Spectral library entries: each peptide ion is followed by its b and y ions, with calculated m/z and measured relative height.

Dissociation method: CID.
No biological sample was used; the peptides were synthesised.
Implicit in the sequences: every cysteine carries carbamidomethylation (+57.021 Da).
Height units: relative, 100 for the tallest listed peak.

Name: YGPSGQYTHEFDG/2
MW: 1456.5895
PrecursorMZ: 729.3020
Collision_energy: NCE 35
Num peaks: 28
221.092 1 b2
318.145 1 b3
338.135 4 y3
353.146 1 y6^2
405.177 1 b4
462.198 3 b5
467.177 4 y4
496.217 1 b9^2
527.217 2 y9^2
560.738 13 b10^2
590.257 8 b6
604.236 14 y5
619.260 100 y11^2
634.273 37 b11^2
647.770 20 y12^2
691.786 84 b12^2
705.284 14 y6
753.320 4 b7
854.368 5 b8
868.347 19 y7
991.427 10 b9
996.406 5 y8
1053.427 18 y9
1120.469 13 b10
1140.459 6 y10
1237.512 4 y11
1267.538 5 b11
1294.533 3 y12

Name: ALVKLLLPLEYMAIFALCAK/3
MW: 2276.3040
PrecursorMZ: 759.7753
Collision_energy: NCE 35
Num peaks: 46
218.150 3 y2
246.136 1 y4^2
263.192 1 b5^2
284.197 4 b3
319.734 3 b6^2
355.189 6 y6^2
376.276 5 b7^2
378.181 93 y3
411.731 7 y7^2
412.292 4 b4
424.802 4 b8^2
447.249 3 y8^2
481.344 4 b9^2
491.265 79 y4
525.376 6 b5
562.302 61 y5
594.301 9 y10^2
627.397 23 b11^2
638.460 24 b6
692.917 28 b12^2
709.370 97 y6
715.365 25 y12^2
728.436 65 b13^2
751.544 64 b7
784.978 36 b14^2
820.433 8 y14^2
822.454 44 y7
848.597 8 b8
858.512 45 b15^2
876.975 3 y15^2
894.031 100 b16^2
933.517 5 y16^2
950.573 87 b17^2
961.681 10 b9
997.565 6 y17^2
1024.532 15 y9
1047.099 12 y18^2
1066.107 15 b19^2
1090.723 19 b10
1103.641 1 y19^2
1187.595 5 y10
1253.787 6 b11
1316.638 2 y11
1384.827 1 b12
1429.722 1 y12
1455.864 2 b13

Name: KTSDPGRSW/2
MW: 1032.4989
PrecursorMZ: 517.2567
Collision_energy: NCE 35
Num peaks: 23
159.095 1 imm W
205.097 1 y1
230.150 2 b2
265.134 1 b5^2
292.129 1 y2
301.656 1 y5^2
317.182 1 b3
359.169 1 y6^2
371.696 1 b7^2
402.685 1 y7^2
415.212 9 b8^2
432.209 59 b4
448.230 1 y3
453.209 1 y8^2
505.252 1 y4
529.262 1 b5
586.283 1 b6
602.305 100 y5
717.331 2 y6
742.384 1 b7
804.363 11 y7
829.416 1 b8
905.411 17 y8

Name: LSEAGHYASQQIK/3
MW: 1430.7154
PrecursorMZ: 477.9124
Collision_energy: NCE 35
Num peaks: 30
147.113 1 y1
201.123 10 b2
260.197 1 y2
298.145 1 b6^2
302.177 1 y5^2
330.166 1 b3
337.695 1 y6^2
379.677 2 b7^2
388.255 1 y3
401.203 8 b4
415.196 3 b8^2
419.227 3 y7^2
458.225 3 b5
487.756 1 y8^2
516.267 12 y9^2
516.314 12 y4
551.786 26 y10^2
586.770 5 b11^2
595.283 4 b6
603.346 4 y5
616.307 76 y11^2
643.312 1 b12^2
659.823 100 y12^2
674.383 3 y6
758.347 1 b7
829.384 1 b8
837.446 2 y7
916.416 1 b9
974.505 1 y8
1172.533 1 b11

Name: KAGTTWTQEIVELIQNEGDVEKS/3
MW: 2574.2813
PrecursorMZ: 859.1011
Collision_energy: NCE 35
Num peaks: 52
257.161 1 b3
323.171 1 b6^2
358.208 2 b4
363.187 3 y3
382.177 1 y7^2
439.199 1 y8^2
459.256 2 b5
462.256 4 y4
502.246 1 b9^2
503.228 2 y9^2
558.788 5 b10^2
577.283 7 y5
608.322 3 b11^2
616.312 8 y11^2
634.304 9 y6
645.336 4 b6
672.843 10 b12^2
680.833 5 y12^2
729.385 21 b13^2
730.367 9 y13^2
746.383 8 b7
763.347 10 y7
785.927 46 b14^2
786.909 12 y14^2
849.957 28 b15^2
851.431 2 y15^2
874.442 4 b8
877.390 13 y8
906.978 5 b16^2
915.460 4 y16^2
971.499 19 b17^2
1000.010 8 b18^2
1003.484 5 b9
1005.448 13 y9
1057.524 24 b19^2
1107.058 31 b20^2
1109.547 5 y19^2
1116.568 4 b10
1118.532 6 y10
1171.579 100 b21^2
1188.582 2 y21^2
1215.637 8 b11
1224.100 2 y22^2
1231.616 4 y11
1235.627 3 b22^2
1344.679 3 b12
1360.659 3 y12
1457.763 2 b13
1459.728 1 y13
1570.848 2 b14
1572.812 1 y14
1698.906 1 b15

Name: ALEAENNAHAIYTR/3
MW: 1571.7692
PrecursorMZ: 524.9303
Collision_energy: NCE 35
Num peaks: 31
175.119 1 y1
185.128 11 b2
220.119 1 y3^2
276.167 1 y2
312.179 1 y5^2
314.171 5 b3
380.709 1 y6^2
385.208 3 b4
416.227 2 y7^2
439.230 1 y3
473.249 2 y8^2
511.239 1 b10^2
514.251 2 b5
530.270 1 y9^2
552.314 1 y4
567.781 1 b11^2
594.791 14 y10^2
623.351 1 y5
628.294 1 b6
630.310 49 y11^2
694.831 100 y12^2
699.836 1 b13^2
742.337 1 b7
751.373 1 y13^2
760.410 1 y6
813.374 1 b8
831.447 1 y7
945.490 1 y8
950.433 1 b9
1021.470 1 b10
1059.533 1 y9

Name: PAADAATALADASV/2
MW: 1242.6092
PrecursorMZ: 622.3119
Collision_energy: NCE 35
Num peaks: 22
205.118 11 y2
240.134 2 b3
276.155 4 y3
355.161 7 b4
391.182 21 y4
426.198 14 b5
462.219 63 y5
497.235 23 b6
575.304 100 y6
598.283 32 b7
646.341 24 y7
669.320 93 b8
747.388 23 y8
782.404 96 b9
818.425 16 y9
853.441 53 b10
889.463 2 y10
968.468 14 b11
1004.490 3 y11
1039.505 34 b12
1075.527 1 y12
1126.537 6 b13

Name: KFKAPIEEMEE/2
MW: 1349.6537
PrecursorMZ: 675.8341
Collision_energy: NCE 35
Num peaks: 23
276.171 15 b2
277.103 10 y2
343.223 1 b6^2
404.266 16 b3
408.144 16 y3
472.266 7 b8^2
475.303 34 b4
537.186 23 y4
537.786 23 b9^2
538.252 23 y9^2
572.355 7 b5
602.308 100 b10^2
611.787 13 y10^2
685.440 17 b6
779.313 2 y6
814.482 33 b7
876.366 67 y7
943.525 42 b8
947.403 36 y8
1074.565 61 b9
1075.498 47 y9
1203.608 18 b10
1222.566 36 y10

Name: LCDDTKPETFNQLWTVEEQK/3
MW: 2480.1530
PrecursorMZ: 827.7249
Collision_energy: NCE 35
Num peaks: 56
267.132 1 y4^2
274.122 4 b2
275.171 2 y2
367.163 1 b6^2
367.190 1 y6^2
389.149 2 b3
404.214 5 y3
460.230 3 y7^2
480.211 1 b8^2
504.176 5 b4
516.772 3 y8^2
530.734 1 b9^2
533.257 20 y4
604.269 3 b10^2
605.224 8 b5
632.325 18 y5
637.822 2 y10^2
661.290 5 b11^2
711.357 4 y11^2
725.319 31 b12^2
733.319 67 b6
733.373 67 y6
761.880 1 y12^2
781.861 35 b13^2
826.402 1 y13^2
830.371 4 b7
874.901 29 b14^2
874.928 29 y14^2
919.452 100 y7
925.425 8 b15^2
938.976 5 y15^2
959.414 5 b8
974.959 4 b16^2
989.499 19 y16^2
1032.536 29 y8
1039.480 11 b17^2
1047.013 11 y17^2
1060.462 5 b9
1104.002 4 b18^2
1104.526 75 y18^2
1160.595 9 y9
1168.031 11 b19^2
1184.542 6 y19^2
1207.530 7 b10
1274.638 5 y10
1321.573 5 b11
1421.706 1 y11
1449.631 2 b12
1522.754 1 y12
1562.716 2 b13
1651.796 1 y13
1748.795 1 b14
1748.849 1 y14
1849.843 1 b15
1876.944 1 y15
1948.911 1 b16

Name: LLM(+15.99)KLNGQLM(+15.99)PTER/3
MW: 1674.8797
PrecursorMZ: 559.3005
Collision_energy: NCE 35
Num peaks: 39
175.119 1 y1
203.108 1 y3^2
227.175 9 b2
251.635 4 y4^2
251.657 4 b4^2
304.162 1 y2
308.199 1 b5^2
325.152 6 y5^2
365.220 1 b6^2
374.211 4 b3
381.694 8 y6^2
393.731 1 b7^2
405.209 1 y3
457.760 8 b8^2
474.234 8 y8^2
502.262 70 y4
502.306 70 b4
514.302 13 b9^2
531.256 9 y9^2
587.798 16 y10^2
587.820 16 b10^2
615.390 4 b5
636.346 1 b11^2
649.297 26 y5
651.845 14 y11^2
686.870 1 b12^2
725.363 100 y12^2
729.433 6 b6
751.391 2 b13^2
762.381 14 y6
781.905 13 y13^2
786.454 2 b7
890.440 1 y7
914.513 8 b8
947.461 2 y8
1027.597 2 b9
1061.504 1 y9
1174.589 1 y10
1174.632 1 b10

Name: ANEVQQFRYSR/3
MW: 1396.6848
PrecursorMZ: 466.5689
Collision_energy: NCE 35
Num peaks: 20
175.119 1 y1
186.087 14 b2
213.111 1 y3^2
262.151 1 y2
291.161 3 y4^2
315.130 10 b3
364.696 10 y5^2
414.198 7 b4
425.214 2 y3
428.725 17 y6^2
487.246 1 b8^2
492.754 78 y7^2
542.257 39 b5
542.288 39 y8^2
581.315 1 y4
606.810 100 y9^2
612.294 2 b10^2
663.831 9 y10^2
670.315 1 b6
817.384 1 b7